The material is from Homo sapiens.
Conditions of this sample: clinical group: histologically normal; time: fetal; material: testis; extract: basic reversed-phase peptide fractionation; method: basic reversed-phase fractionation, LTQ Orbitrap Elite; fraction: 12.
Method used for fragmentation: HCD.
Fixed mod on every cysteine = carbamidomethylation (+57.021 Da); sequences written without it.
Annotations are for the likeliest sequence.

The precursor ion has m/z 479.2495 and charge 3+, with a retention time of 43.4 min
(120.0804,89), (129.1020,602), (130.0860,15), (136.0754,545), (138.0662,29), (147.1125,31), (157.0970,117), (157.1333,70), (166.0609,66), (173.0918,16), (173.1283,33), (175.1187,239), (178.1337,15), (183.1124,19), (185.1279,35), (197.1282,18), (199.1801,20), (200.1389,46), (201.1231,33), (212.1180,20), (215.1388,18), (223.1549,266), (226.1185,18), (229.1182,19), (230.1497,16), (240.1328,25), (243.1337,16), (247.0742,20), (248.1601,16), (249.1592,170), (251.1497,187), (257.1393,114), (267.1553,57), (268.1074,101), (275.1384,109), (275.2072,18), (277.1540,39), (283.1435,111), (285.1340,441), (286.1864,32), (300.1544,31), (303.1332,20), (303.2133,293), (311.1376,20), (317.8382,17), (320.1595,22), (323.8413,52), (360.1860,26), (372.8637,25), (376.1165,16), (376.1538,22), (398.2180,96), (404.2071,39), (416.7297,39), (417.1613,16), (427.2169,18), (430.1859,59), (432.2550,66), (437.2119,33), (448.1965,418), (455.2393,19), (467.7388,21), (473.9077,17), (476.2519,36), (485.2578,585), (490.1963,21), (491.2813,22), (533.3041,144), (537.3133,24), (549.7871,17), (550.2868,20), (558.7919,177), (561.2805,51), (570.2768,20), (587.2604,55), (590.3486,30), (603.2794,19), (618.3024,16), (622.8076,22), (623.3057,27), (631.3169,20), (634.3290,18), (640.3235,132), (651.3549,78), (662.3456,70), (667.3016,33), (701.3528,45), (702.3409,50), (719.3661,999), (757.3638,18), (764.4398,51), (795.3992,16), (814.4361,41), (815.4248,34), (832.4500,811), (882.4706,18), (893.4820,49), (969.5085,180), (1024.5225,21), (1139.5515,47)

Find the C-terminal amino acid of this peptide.
Arginine [R].

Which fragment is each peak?
175.1187	y1
303.2133	y2
432.2550	y3
533.3041	y4
267.1553	y4++
662.3456	y5
719.3661	y6
360.1860	y6++
832.4500	y7
416.7297	y7++
969.5085	y8
485.2578	y8++
323.8413	y8+++
558.7919	y9++
372.8637	y9+++
640.3235	y10++
427.2169	y10+++
157.0970	b1
320.1595	b2
631.3169	b10++
286.1864	y2-NH3
701.3528	y6-H2O
702.3409	y6-NH3
814.4361	y7-H2O
815.4248	y7-NH3
476.2519	y8-H2O++
549.7871	y9-H2O++
129.1020	a1
223.1549	internal-HI-CO
251.1497	internal-HI
257.1393	internal-FH-CO
283.1435	internal-YF-CO
285.1340	internal-FH
300.1544	internal-IGE
311.1376	internal-YF
398.2180	internal-FHI
417.1613	internal-GETE
437.2119	internal-HIGE
448.1965	internal-YFH
455.2393	internal-FHIG
561.2805	internal-YFHI
120.0804	imm F
136.0754	imm Y
550.2868	y9-H2O++ isotope

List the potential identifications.
[Carbamyl]-LYFHIGETEKR
Chance of being right: 0.99